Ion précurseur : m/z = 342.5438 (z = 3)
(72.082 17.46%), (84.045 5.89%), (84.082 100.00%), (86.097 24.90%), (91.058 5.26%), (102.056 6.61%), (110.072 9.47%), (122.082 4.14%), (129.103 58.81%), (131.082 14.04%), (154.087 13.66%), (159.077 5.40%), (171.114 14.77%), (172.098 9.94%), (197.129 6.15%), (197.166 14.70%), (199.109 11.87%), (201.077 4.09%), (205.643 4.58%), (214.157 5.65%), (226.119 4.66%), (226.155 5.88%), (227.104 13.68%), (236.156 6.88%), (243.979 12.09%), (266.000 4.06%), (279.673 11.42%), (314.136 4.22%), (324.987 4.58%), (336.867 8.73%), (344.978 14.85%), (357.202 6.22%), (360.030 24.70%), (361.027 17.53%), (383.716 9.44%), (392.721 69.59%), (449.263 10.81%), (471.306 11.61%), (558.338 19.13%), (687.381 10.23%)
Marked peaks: 471.306 y4, 236.156 y4²⁺, 558.338 y5, 279.673 y5²⁺, 687.381 y6, 392.721 y7²⁺, 449.263 y8²⁺, 383.716 y7-H2O²⁺, 336.867 precursor-NH3³⁺, 314.136 internal-PES, 84.045 E-H2O immonium, 84.082 K-NH3 immonium, 86.097 L/I immonium, 102.056 E immonium
Putative IDs:
1) KLPESPKRA (confidence 0.99)
Chemical formula: C45H80N14O13
Error: +6.5 ppm
Explained intensity: 49%
Bonds covered: 5 of 8
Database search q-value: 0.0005
From protein: Nucleolar transcription factor 1 (UBTF, P17480)
Residues: 480-488
Taxon: Homo sapiens
Neutral mass: 1024.610 Da

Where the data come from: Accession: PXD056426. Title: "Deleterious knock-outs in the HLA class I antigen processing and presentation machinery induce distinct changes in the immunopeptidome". The sample was prepared from Homo sapiens. The sample: strain: HAP1; material: cultured cells; extract: HLA class I immunopeptides (W6/32 immunoprecipitation). Enzyme: none (no digestion step). Instrument and fragmentation method: Q Exactive HF, HCD.